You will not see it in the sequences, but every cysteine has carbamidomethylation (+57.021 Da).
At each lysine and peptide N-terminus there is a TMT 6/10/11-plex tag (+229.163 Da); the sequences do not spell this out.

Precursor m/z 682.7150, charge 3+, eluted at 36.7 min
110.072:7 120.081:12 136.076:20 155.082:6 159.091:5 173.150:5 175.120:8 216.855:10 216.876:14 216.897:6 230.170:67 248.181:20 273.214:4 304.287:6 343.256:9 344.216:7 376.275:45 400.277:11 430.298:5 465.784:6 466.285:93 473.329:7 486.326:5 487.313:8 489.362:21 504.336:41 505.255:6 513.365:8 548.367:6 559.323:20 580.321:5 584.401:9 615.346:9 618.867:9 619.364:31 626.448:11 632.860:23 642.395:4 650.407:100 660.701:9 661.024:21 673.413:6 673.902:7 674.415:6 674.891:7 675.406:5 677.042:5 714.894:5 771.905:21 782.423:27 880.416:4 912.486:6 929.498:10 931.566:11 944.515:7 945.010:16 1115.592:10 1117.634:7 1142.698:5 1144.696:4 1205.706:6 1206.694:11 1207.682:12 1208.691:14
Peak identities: 376.275 = y1 +K | 504.336 = y2 +Q | 619.364 = y3 +D | 782.423 = y4 +Y | 929.498 = y5 +F | 931.566 = b5 | 466.285 = b5^2 | 1117.634 = b6 +W | 559.323 = b6^2 | 632.860 = b7^2 +F | 771.905 = b9^2 +YD | 486.326 = y2-H2O | 487.313 = y2-NH3 | 677.042 = prec-NH3^3 | 120.081 = F immonium | 136.076 = Y immonium | 159.091 = W immonium | 230.170 = tag ion
Interpretation: KATGDWFYDQK, very strong, 99%
Modified residues: only the fixed ones; Elemental formula: C87[13C]12H147N18[15N]3O25; Monoisotopic mass: 2045.1191 Da; Precursor mass error: +2.0 ppm; Explained intensity: 48%; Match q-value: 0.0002; Source protein: Synaptotagmin-like protein 4 (Sytl4, Q8VHQ7); Location: 113-123; Organism: Rattus norvegicus; Neutral mass: 2045.123 Da; Order not shown by the fragments: K1-D5

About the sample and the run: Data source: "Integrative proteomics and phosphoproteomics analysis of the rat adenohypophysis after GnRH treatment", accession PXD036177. Sample organism: Rattus norvegicus. Sample details: material: adenohypophysis; multiplexed conditions: negative control and GnRH (gonadorelin) treated. Proteolytic enzyme: trypsin. Mass spectrometer Q Exactive HF, fragmentation HCD.